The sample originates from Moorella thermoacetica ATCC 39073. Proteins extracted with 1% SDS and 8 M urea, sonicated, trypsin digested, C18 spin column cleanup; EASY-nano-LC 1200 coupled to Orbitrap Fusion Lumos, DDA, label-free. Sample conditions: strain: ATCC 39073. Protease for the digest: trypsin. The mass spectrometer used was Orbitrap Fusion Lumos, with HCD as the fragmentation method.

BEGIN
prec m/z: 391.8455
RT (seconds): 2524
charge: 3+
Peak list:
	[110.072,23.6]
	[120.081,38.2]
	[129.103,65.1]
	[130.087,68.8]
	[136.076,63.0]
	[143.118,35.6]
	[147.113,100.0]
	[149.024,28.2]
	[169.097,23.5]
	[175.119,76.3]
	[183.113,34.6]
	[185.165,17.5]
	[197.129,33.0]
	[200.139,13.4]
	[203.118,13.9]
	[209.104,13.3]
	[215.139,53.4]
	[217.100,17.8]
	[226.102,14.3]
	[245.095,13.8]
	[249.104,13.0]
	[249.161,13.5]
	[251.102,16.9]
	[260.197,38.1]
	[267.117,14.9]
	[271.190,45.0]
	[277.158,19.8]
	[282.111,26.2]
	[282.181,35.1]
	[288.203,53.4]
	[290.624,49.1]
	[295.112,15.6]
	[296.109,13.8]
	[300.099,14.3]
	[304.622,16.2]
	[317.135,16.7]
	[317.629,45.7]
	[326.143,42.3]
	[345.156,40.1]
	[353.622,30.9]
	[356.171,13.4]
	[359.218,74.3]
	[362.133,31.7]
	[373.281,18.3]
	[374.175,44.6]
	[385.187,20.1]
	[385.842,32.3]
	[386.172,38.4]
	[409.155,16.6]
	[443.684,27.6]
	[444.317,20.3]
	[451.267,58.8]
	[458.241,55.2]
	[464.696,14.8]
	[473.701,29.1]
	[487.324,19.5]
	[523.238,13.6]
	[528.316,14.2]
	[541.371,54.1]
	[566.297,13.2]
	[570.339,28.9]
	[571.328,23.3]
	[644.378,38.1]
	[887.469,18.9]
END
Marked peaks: 175.119 y(1); 288.203 y(2); 451.267 y(3); 566.297 y(4); 473.701 y(8) 2+; 523.238 y(9) 2+; 464.696 y(8)-H2O 2+; 200.139 a(2); 385.842 precursor-H2O 3+; 386.172 precursor-NH3 3+; 136.076 Y immonium
Call: QVAAAEDYLR, carrying a calcium ion in place of two protons (+37.947 Da) at an undetermined site (strong)